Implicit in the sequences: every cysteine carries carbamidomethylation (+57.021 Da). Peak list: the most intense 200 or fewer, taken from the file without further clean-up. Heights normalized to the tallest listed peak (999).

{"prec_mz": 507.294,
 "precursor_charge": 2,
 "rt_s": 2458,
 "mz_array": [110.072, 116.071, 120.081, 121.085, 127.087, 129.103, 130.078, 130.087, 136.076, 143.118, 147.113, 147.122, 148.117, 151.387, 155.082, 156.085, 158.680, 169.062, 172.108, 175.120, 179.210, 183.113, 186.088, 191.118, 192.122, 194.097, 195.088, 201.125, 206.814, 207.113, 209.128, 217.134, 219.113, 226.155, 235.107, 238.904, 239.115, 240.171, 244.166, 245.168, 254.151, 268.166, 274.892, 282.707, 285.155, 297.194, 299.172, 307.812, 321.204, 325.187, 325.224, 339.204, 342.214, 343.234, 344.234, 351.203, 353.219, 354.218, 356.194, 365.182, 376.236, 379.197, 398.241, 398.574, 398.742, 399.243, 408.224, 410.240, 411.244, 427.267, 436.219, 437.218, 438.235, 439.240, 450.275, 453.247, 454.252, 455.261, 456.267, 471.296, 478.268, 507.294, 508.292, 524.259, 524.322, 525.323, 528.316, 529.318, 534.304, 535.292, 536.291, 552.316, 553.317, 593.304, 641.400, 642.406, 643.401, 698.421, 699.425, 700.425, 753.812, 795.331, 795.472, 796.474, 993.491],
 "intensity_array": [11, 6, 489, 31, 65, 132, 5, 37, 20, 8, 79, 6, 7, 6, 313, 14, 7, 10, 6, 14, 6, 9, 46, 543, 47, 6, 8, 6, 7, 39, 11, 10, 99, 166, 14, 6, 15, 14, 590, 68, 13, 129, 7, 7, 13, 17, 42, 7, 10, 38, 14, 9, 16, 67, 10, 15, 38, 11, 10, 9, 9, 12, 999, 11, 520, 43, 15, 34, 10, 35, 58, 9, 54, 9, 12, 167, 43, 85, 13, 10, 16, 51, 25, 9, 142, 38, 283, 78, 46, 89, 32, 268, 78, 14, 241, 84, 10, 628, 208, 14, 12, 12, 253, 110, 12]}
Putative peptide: AFPGLGQVPK
Est. probability: 99%
PTMs: none | Molecular formula: C48H76N12O12 | From protein: Zinc finger protein SNAI1 (SNAI1, O95863) | Order not fixed by the main ion series: A1-F2
Marked peaks: 147.113 is y1 +K, 244.166 is y2 +P, 343.234 is y3 +V, 471.296 is y4 +Q, 528.316 is y5 +G, 641.400 is y6 +L, 321.204 is y6^2+, 698.421 is y7 +G, 795.472 is y8 +P, 398.241 is y8^2+, 219.113 is b2 +AF, 129.103 is y1-H2O, 130.087 is y1-NH3, 226.155 is y2-H2O, 325.224 is y3-H2O, 191.118 is a2, 507.294 is prec^2+, 127.087 is int(PG-CO), 155.082 is int(PG), 186.088 is int(GQ), 268.166 is int(PGL), 285.155 is int(GQV), 299.172 is int(LGQ), 325.187 is int(QVP), 356.194 is int(GLGQ), 453.247 is int(PGLGQ), 552.316 is int(PGLGQV), 120.081 is imm(F), 121.085 is imm(F) 13C, 148.117 is y1 13C, 156.085 is int(PG) 13C, 192.122 is a2 13C, 245.168 is y2 13C, 398.742 is y8^2+ 13C, 399.243 is y8^2+ 13C2, 454.252 is int(PGLGQ) 13C, 529.318 is y5 13C, 553.317 is int(PGLGQV) 13C, 642.406 is y6 13C, 699.425 is y7 13C, 700.425 is y7 13C2, 796.474 is y8 13C

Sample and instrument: The origin of the sample is Homo sapiens. The method of fragmentation was HCD.